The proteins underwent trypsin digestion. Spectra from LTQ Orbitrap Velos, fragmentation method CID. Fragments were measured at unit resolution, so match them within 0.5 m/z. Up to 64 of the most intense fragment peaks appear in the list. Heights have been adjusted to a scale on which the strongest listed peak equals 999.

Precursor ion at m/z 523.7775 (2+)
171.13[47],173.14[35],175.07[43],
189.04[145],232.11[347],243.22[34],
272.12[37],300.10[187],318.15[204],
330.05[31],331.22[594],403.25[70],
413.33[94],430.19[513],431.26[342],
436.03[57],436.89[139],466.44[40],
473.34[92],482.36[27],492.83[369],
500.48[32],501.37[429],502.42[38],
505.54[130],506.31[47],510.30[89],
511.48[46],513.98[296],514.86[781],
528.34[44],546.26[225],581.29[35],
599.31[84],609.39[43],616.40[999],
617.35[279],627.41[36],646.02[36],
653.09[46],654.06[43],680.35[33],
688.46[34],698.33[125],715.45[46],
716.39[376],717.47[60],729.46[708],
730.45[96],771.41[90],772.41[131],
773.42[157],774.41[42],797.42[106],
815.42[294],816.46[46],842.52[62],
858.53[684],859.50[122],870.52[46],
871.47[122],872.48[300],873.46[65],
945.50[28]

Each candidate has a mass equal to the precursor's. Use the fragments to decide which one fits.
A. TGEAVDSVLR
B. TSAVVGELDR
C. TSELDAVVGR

C fits best. Count the b and y ions that match: 5 for A, 10 for B and 17 for C.

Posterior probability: 99%
Peak labels: {"171.13": "b2-H2O", "175.07": "y1", "189.04": "b2", "232.11": "y2", "300.10": "b3-H2O", "318.15": "b3", "331.22": "y3", "403.25": "a4", "413.33": "y4-NH3 or b4-H2O", "430.19": "y4 or y8 2+", "473.34": "y9 2+", "501.37": "y5", "502.42": "y5 isotope", "514.86": "prec-H2O 2+", "528.34": "b5-H2O", "546.26": "b5", "599.31": "b6-H2O or y6-NH3", "616.40": "y6", "617.35": "b6", "688.46": "a7", "698.33": "b7-H2O", "716.39": "b7", "717.47": "b7 isotope", "729.46": "y7", "730.45": "y7 isotope", "797.42": "b8-H2O", "815.42": "b8", "816.46": "b8 isotope", "858.53": "y8", "859.50": "y8 isotope", "872.48": "b9", "873.46": "b9 isotope", "945.50": "y9"}